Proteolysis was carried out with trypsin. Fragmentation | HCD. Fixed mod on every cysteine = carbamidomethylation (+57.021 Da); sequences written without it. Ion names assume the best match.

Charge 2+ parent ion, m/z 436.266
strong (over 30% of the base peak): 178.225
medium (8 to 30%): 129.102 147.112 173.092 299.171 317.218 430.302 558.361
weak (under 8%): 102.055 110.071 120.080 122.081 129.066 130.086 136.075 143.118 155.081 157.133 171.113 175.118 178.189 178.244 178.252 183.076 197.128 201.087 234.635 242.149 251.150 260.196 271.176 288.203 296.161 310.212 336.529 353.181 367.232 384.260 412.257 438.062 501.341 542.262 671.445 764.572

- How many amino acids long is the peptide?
  9 residues in total.

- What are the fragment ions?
  a(1)	102.055
y(1)-H2O	129.102
y(1)-NH3	130.086
y(1)	147.112
a(2)	173.092
b(2)-H2O	183.076
b(2)	201.087
int(ALG)	242.149
y(2)	260.196
b(3)-H2O	296.161
int(GALG)	299.171
y(3)	317.218
b(4)-H2O	353.181
y(4)	430.302
y(5)	501.341
y(6)	558.361
y(7)	671.445

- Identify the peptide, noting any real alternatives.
  EALGALGLK [99%]

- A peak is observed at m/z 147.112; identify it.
  That's y(1) at m/z 147.112, in other words the last residue (K), charge 1+.

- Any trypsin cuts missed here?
  It has none.

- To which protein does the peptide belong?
  Splicing factor SF3a60 homolog (ATO, Q9FG01), residues 261 to 269; it is shared, with other genes numbering 2.